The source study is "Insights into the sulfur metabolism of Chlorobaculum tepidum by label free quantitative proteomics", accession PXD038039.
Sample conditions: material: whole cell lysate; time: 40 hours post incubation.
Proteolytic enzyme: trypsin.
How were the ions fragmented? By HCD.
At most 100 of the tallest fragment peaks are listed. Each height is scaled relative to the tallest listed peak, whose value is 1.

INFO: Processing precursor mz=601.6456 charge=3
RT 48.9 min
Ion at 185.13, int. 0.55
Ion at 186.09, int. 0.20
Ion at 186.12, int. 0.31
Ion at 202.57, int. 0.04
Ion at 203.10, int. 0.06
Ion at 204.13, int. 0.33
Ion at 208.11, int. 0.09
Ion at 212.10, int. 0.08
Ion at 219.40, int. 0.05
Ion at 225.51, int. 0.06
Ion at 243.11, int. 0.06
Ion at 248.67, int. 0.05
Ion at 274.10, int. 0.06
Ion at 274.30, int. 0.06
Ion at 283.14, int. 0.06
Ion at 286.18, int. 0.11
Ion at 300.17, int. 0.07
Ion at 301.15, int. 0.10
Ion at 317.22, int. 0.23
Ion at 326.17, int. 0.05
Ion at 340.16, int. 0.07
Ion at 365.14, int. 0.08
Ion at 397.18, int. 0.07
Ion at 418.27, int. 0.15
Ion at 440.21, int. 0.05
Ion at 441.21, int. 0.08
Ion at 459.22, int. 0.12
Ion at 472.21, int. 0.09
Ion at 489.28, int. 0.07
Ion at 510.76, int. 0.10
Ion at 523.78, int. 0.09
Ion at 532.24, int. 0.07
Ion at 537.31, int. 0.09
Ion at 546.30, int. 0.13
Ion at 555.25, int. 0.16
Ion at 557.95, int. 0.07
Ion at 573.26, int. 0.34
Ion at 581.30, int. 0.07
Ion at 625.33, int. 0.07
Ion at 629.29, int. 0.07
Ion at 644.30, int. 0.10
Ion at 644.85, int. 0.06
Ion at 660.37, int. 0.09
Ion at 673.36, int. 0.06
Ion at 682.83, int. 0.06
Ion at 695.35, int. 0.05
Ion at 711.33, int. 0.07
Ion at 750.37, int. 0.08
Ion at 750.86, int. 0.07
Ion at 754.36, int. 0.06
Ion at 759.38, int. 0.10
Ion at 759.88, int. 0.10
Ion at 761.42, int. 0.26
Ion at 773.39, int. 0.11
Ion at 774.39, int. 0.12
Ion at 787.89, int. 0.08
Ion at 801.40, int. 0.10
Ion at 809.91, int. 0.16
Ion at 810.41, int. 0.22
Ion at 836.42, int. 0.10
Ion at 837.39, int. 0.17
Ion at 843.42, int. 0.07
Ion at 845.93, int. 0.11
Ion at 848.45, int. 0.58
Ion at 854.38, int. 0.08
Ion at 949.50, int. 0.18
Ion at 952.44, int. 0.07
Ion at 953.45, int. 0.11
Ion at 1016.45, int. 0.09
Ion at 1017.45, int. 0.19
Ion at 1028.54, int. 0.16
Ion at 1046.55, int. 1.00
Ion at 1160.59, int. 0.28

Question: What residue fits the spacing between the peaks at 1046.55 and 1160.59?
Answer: The peaks are 114.04 apart, matching asparagine (N) with residue mass 114.04.

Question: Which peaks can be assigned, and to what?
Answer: y2 +GK at 204.13, y3 +L at 317.22, y4 +T at 418.27, y6 +NQ at 660.37, y7 +T at 761.42, y8 +S at 848.45, y9 +T at 949.50, y10 +P at 1046.55, y10 2+ at 523.78, y11 +N at 1160.59, y12 2+ +K at 644.85, y13 2+ +G at 673.36, y15 2+ +GD at 759.38, y16 2+ +T at 809.91, b2 +LA at 185.13, b3 +T at 286.18, y2-H2O at 186.12, y10-H2O at 1028.54, y15-H2O 2+ at 750.37, y15-NH3 2+ at 750.86, y16-NH3 2+ at 801.40, b5-H2O at 440.21, b7-H2O at 625.33, b9-H2O at 836.42, internal NP at 212.10, internal NQ at 243.11, internal TGD at 274.10, internal GKN at 300.17, internal DGK at 301.15, internal PTSTNQ at 629.29, y16 2+ isotope at 810.41

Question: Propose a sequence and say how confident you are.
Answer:
1. LATGDGKNPTSTNQTLGK - 99%